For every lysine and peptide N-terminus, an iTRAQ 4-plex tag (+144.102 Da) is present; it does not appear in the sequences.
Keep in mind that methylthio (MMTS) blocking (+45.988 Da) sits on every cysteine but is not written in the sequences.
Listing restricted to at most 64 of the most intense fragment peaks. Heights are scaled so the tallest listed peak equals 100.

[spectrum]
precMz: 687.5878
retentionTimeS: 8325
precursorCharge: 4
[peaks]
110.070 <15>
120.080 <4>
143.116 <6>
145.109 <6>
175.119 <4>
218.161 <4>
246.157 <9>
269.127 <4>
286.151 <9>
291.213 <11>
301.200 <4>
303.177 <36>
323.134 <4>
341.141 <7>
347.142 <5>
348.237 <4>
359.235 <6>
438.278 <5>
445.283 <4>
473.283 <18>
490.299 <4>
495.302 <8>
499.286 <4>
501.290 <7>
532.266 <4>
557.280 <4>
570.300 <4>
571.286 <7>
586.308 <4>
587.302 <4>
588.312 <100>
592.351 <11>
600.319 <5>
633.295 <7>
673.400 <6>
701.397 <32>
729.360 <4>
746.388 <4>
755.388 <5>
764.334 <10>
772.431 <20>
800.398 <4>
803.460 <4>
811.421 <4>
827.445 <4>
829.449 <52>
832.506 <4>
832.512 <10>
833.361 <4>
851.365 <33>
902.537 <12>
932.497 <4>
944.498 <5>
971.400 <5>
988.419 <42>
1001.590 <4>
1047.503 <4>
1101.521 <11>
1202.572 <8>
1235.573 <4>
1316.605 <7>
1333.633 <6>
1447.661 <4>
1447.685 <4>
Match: TLNDLAGIEAGTMNTIHSMTNDQR (near certain, 99%)
Modified residues: only the fixed ones | Monoisotopic mass: 2746.3136 Da | Intensity explained: 71% | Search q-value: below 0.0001 | Precursor neutral mass: 2746.322 Da | Order not fixed by the main ion series: I8-T12, T20-D22
Peaks accounted for:
110.070,immonium H
145.109,tag ion
175.119,y1
218.161,a1
246.157,b1
286.151,y2-NH3
303.177,y2
359.235,b2
445.283,a3
473.283,b3
570.300,b4-H2O
571.286,b4-NH3
588.312,b4
633.295,y5
673.400,a5
701.397,b5
764.334,y6
772.431,b6
829.449,b7
833.361,y7-H2O
851.365,y7
971.400,y8-NH3
988.419,y8
1101.521,y9
1202.572,y10
1316.605,y11
1447.661,y12

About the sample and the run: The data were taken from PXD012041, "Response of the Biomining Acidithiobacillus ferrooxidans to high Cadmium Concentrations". This one is from Acidithiobacillus ferrooxidans ATCC 53993. Experimental condition: strain: ATCC 53993; material: cells; itraq mix: control (114), adapted to 100 mM CdSO4 (115), 60 min shock in 75 mM CdSO4 (116). Protein digestion was performed with trypsin. Mass spectrometer used: TripleTOF 5600.